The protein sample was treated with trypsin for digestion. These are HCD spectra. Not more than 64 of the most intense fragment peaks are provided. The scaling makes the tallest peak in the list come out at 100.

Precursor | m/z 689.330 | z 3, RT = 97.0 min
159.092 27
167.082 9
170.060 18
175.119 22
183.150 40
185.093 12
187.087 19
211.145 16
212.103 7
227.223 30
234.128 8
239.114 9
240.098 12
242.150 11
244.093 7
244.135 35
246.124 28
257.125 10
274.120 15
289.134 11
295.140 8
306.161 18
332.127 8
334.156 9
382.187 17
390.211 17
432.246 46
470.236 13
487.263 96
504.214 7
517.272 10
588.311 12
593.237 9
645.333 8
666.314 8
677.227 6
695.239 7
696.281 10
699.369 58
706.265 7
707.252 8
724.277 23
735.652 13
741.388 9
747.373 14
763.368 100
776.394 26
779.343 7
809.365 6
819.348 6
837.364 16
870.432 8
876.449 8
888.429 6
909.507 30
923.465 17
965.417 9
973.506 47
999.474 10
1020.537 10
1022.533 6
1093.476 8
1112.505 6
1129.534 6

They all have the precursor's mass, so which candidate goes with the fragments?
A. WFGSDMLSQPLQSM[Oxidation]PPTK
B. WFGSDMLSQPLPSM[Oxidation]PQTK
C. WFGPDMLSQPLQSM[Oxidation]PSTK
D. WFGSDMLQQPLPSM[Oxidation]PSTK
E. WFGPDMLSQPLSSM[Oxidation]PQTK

Option: D; peptide: WFGSDMLQQPLPSM[Oxidation]PSTK. How many b and y ions match? 4 for A, 4 for B, 3 for C, 12 for D and 1 for E.

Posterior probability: 99%
Annotated peaks:
- y7, 763.368
- y7-CH4SO, 699.369
- y9, 973.506
- y4, 432.246
- int(PL-CO), 183.150
- y9-CH4SO, 909.507
- W immonium, 159.092
- b6, 724.277
- a2, 306.161
- y7++, 382.187
- int(PL), 211.145
- b7, 837.364
- int(PS), 185.093
- int(LQ), 242.150
- int(QQ), 257.125
- a6, 696.281
- b8, 965.417
- b5, 593.237
- int(PS-H2O), 167.082
- b2, 334.156
- int(PSM[Oxidation]), 332.127
- y8, 876.449
- y6, 666.314
- b9, 1093.476
- b6-H2O, 706.265
- b7-H2O, 819.348
- a7, 809.365